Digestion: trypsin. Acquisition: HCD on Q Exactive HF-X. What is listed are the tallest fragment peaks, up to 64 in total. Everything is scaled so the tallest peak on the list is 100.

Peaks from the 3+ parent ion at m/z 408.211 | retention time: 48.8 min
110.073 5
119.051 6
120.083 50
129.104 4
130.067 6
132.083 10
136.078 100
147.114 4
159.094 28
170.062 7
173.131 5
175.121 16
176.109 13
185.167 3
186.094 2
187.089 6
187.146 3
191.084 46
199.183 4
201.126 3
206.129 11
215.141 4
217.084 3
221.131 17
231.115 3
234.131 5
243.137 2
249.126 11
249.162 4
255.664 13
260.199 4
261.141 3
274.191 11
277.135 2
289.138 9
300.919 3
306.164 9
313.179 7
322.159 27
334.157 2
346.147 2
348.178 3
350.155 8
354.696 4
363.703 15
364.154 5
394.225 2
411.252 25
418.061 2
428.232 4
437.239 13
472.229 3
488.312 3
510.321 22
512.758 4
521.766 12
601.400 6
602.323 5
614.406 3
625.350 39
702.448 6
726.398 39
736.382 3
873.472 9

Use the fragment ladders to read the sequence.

Precursor neutral mass is 1221.611 Da (m/z 408.211, charge state 3+).

y ladder as read from the C-terminus, with water plus a proton (19.018) as the base:
y1 175.121: +156.103 = R
y2 274.191: +99.070 = V
y3 411.252: +137.061 = H
y4 510.321: +99.069 = V
y5 625.350: +115.029 = D
y6 726.398: +101.048 = T
y7 873.472: +147.074 = F
Remainder from the last y ion to MH+: 349.15 = maybe W + Y; order not shown

The steps fix (349.15 Da)FTDVHVR, where a mass stands for residues that they leave open.

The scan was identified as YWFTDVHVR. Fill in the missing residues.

349.15 = YW (calculated 349.143)
Its calculated mass is 1221.593 Da, and the precursor gives 1221.611.

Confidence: 0.99
Assignments:
- 175.121: y1
- 274.191: y2
- 411.252: y3
- 206.129: y3^2
- 510.321: y4
- 255.664: y4^2
- 625.350: y5
- 313.179: y5^2
- 726.398: y6
- 363.703: y6^2
- 873.472: y7
- 437.239: y7^2
- 350.155: b2
- 394.225: y3-NH3
- 354.696: y6-H2O^2
- 428.232: y7-H2O^2
- 521.766: y8-NH3^2
- 322.159: a2
- 217.084: int. TD
- 221.131: int. FT-CO
- 231.115: int. FT-H2O
- 249.126: int. FT
- 306.164: int. WF-CO
- 334.157: int. WF
- 346.147: int. FTD-H2O
- 364.154: int. FTD
- 110.073: imm(H)
- 120.083: imm(F)
- 136.078: imm(Y)
- 159.094: imm(W)